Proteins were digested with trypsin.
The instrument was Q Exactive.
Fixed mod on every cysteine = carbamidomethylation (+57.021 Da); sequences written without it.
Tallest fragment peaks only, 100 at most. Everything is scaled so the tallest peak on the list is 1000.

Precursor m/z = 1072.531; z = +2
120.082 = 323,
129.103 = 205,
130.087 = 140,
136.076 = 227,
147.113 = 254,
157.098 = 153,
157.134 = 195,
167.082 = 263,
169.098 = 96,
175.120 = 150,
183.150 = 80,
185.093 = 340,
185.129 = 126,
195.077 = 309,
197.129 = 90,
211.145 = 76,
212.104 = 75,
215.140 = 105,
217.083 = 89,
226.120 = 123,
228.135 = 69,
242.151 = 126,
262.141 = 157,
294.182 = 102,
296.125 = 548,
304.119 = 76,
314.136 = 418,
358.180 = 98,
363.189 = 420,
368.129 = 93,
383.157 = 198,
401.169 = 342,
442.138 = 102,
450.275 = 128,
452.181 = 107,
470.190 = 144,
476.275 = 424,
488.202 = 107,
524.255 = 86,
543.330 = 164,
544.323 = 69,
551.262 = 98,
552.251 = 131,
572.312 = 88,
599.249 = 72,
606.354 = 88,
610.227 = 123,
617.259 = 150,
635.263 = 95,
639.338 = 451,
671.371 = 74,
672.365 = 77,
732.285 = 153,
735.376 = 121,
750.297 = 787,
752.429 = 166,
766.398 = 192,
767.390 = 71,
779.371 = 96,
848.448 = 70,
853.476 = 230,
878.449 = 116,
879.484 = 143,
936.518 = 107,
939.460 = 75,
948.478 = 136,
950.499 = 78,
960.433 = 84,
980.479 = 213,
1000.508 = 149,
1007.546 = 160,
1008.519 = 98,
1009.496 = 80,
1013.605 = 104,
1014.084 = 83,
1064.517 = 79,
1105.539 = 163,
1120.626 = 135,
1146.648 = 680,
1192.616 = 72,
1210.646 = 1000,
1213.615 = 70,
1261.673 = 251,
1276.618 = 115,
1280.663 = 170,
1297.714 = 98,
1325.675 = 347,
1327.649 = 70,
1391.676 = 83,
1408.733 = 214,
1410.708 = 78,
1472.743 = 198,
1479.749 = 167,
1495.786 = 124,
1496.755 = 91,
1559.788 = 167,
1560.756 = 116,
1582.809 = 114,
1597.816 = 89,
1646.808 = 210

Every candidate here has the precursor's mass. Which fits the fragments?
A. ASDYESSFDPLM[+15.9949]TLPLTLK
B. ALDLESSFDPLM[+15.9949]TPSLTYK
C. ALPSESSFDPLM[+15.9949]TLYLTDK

C, ALPSESSFDPLM[+15.9949]TLYLTDK.

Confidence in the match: very high
Matched peaks: F immonium (120.08) | y1-H2O (129.10) | y1-NH3 (130.09) | Y immonium (136.08) | y1 (147.11) | a2 (157.13) | b2 (185.13) | y2 (262.14) | internal PSE-H2O (296.13) | internal PSE (314.14) | internal PLM[+15.9949] (358.18) | y3 (363.19) | internal PSES (401.17) | y4 (476.28) | internal PSESS (488.20) | internal PLM[+15.9949]TL (572.31) | y5 (639.34) | internal PLM[+15.9949]TLY (735.38) | y6 (752.43) | y7 (853.48) | y17-CH4SO++ (948.48) | y17++ (980.48) | y8 (1000.51) | y10-CH4SO (1146.65) | y10 (1210.65) | y11-CH4SO (1261.67) | y11 (1325.68) | y12 (1472.74) | y13-CH4SO (1495.79) | y13 (1559.79) | y14-CH4SO (1582.81) | y14 (1646.81)